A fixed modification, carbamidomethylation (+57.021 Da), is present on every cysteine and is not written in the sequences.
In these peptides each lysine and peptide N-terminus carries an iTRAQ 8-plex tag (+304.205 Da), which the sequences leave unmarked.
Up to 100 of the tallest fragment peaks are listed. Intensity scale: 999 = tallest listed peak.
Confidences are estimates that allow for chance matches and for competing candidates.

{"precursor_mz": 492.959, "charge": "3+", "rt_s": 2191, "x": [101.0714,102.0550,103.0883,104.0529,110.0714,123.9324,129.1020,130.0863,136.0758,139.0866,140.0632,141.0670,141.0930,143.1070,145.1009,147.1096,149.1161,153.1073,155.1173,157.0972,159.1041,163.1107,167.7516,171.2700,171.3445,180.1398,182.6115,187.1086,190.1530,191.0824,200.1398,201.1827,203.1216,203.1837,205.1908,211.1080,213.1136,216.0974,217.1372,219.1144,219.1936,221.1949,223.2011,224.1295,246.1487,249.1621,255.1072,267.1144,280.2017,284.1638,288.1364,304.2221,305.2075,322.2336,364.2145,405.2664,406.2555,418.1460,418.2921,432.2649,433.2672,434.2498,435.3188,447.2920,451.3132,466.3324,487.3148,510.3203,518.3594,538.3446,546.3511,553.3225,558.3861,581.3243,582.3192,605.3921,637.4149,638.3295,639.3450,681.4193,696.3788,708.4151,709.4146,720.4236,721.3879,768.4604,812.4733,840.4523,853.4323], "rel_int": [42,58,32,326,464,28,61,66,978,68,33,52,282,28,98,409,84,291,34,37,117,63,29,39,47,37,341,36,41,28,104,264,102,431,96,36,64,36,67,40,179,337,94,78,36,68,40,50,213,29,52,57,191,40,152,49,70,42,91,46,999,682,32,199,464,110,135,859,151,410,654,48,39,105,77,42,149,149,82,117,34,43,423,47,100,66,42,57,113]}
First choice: QLYMVSK, 0.99
Modifications: only the fixed ones
Explained intensity: 37%
Measured neutral mass: 1475.855 Da
Order not fixed by the main ion series: none
Explained peaks: {"101.0714": "Q immonium", "104.0529": "M immonium", "136.0758": "Y immonium", "305.2075": "intact tag", "405.2664": "a1", "433.2672": "b1", "451.3132": "y1", "518.3594": "a2", "538.3446": "y2", "546.3511": "b2", "637.4149": "y3", "681.4193": "a3", "709.4146": "b3", "768.4604": "y4", "840.4523": "b4"}

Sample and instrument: The sample material stems from Capra hircus. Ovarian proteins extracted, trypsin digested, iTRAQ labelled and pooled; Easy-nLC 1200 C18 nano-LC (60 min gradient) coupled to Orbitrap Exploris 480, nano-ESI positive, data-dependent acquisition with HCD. Enzyme: trypsin.